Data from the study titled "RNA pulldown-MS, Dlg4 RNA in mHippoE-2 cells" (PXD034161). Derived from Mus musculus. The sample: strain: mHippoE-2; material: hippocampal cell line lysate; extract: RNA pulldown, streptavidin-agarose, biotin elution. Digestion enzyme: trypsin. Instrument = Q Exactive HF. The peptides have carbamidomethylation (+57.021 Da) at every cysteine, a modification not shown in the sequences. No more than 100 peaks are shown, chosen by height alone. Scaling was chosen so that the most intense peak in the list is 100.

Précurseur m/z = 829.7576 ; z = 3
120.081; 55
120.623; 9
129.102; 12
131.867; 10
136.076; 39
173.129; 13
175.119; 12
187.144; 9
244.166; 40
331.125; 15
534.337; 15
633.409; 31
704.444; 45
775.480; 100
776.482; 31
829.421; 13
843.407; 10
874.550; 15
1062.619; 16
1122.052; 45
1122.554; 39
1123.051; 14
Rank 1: SENLGQGDKADYFSTVAAVVFLR
Reliability: 90%
Mods: none; Chemical formula: C111H171N29O36; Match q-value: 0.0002; Species: Mus musculus
Fragment annotation: 175.119 y1, 534.337 y4, 633.409 y5, 704.444 y6, 775.480 y7, 874.550 y8, 1062.619 y10, 331.125 b3, 120.081 immonium F, 136.076 immonium Y, 776.482 y7 isotope